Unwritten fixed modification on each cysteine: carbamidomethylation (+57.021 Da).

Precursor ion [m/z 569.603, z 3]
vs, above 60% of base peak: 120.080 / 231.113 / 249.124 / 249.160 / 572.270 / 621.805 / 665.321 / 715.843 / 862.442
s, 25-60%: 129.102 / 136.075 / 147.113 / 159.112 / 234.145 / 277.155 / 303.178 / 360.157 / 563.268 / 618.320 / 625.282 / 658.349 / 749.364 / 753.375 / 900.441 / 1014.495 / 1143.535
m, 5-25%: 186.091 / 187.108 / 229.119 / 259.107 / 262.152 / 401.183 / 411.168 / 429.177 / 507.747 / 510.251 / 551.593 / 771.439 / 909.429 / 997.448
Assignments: 147.113 [y1 +K], 234.145 [y2 +S], 510.251 [y4 +EF], 625.282 [y5 +D], 753.375 [y6 +K], 900.441 [y7 +F], 1014.495 [y8 +N], 507.747 [y8++], 1143.535 [y9 +E], 572.270 [y9++], 621.805 [y10++ +V], 665.321 [y11++ +S], 715.843 [y12++ +T], 129.102 [y1-H2O], 997.448 [y8-NH3], 563.268 [y9-H2O++], 259.107 [b2-H2O], 360.157 [b3-H2O], 249.124 [a2], 159.112 [internal SV-CO], 187.108 [internal SV], 229.119 [internal VE], 120.080 [imm(F)]
Peptide matches:
1. EFTSVENFKDEFSK, 99%
Mods: none
Bonds covered: 11 of 13
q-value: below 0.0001
Protein: Superoxide dismutase (SOD, A0A125YQP0)
Measured neutral mass: 1705.787 Da
Residues the ladder does not order: E1-F2, E11-F12

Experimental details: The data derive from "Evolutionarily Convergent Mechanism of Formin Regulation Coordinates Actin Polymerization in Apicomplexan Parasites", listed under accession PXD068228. Source organism: Toxoplasma gondii ME49. Sample conditions: strain: ME49; extract: in-gel tryptic digest. Digestion: trypsin. The measurements were made on Orbitrap Eclipse.